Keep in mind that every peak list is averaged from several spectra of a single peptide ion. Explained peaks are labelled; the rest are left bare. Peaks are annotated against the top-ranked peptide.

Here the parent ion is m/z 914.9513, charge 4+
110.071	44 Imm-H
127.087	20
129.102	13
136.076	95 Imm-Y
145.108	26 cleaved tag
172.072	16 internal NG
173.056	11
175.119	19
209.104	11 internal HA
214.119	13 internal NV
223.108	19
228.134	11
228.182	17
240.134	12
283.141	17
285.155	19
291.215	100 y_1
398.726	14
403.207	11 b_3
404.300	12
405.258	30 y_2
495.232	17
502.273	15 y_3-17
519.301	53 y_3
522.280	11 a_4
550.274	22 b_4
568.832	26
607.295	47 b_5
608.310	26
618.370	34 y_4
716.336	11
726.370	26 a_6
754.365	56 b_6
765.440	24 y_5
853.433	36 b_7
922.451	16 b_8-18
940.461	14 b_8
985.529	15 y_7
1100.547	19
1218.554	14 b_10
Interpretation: (itraq4)-NSGFGFVSYDNVISAQHAIQFMNGYFVNNK(itraq4) [90%]
PTMs: an iTRAQ 4-plex tag on the N-terminus and an iTRAQ 4-plex tag on K30 | Monoisotopic mass: 3655.7762 Da | Stretches of unproven order: N1-G3, Y9-D10, N11-N23, G24-Y25

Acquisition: organism=Plasmodium falciparum. The data were collected using HCD fragmentation.